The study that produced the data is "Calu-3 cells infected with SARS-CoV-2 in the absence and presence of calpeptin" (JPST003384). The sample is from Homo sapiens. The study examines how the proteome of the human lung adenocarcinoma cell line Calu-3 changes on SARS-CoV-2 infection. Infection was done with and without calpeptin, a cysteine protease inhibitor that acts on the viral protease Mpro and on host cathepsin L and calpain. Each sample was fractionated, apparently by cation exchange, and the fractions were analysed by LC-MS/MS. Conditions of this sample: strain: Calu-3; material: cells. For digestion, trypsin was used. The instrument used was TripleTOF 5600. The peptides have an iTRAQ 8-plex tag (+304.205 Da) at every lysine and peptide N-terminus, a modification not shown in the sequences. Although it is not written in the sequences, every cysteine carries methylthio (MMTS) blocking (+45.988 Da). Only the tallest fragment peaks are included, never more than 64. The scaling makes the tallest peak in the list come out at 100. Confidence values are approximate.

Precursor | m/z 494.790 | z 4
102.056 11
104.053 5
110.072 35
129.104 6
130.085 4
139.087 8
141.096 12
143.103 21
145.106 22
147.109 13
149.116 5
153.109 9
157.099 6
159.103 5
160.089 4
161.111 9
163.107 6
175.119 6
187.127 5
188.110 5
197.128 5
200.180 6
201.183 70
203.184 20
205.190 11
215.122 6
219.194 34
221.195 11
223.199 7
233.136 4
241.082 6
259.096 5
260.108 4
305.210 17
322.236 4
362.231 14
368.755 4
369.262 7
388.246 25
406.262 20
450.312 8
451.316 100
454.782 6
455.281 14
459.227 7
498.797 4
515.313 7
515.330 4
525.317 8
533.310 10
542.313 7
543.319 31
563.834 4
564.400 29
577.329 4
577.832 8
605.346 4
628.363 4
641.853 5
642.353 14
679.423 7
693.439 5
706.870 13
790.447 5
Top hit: KGDSSAEELK
Posterior probability: 99%
Competing matches: none found
Formula: C64[13C]21H146N21[15N]3O28; Monoisotopic mass: 1975.1354 Da; Matched intensity: 30%; Bonds covered: 8 of 9; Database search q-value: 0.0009; Organism: Homo sapiens
Labelled peaks: 102.06 [immonium E] | 305.21 [intact tag] | 369.26 [b1²⁺] | 451.32 [y1] | 455.28 [b3²⁺] | 498.80 [b4²⁺] | 533.31 [b5-H2O²⁺] | 542.31 [b5²⁺] | 564.40 [y2] | 577.83 [b6²⁺] | 642.35 [b7²⁺] | 693.44 [y3] | 706.87 [b8²⁺]